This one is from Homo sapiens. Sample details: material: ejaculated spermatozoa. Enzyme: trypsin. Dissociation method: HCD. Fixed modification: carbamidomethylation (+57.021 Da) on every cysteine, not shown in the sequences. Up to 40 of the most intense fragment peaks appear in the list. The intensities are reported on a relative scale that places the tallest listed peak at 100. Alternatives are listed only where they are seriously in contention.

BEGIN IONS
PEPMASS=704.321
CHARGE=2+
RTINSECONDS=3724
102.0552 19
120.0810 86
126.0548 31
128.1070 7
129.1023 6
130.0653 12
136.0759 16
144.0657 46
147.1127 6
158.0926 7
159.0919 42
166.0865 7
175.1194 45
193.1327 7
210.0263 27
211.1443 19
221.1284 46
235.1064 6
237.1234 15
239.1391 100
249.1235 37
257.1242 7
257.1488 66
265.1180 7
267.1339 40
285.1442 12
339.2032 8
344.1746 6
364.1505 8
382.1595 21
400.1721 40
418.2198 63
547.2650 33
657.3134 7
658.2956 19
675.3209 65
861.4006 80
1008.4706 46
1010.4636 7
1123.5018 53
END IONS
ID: [+42.0106]-ELDFWQEGWR - 99%
Mods: acetylation on the N-terminus; Formula: C66H86N16O19; Calculated mass: 1406.6255 Da; Measured neutral mass: 1406.627 Da; Order not fixed by the main ion series: E1-L2, G8-W9
Fragment assignments:
175.1194 y1
418.2198 y3
547.2650 y4
675.3209 y5
861.4006 y6
1008.4706 y7
1123.5018 y8
285.1442 b2
400.1721 b3
158.0926 y1-NH3
344.1746 y2-NH3
657.3134 y5-H2O
658.2956 y5-NH3
267.1339 b2-H2O
382.1595 b3-H2O
144.0657 a1
257.1488 a2
102.0552 imm(E)
120.0810 imm(F)
159.0919 imm(W)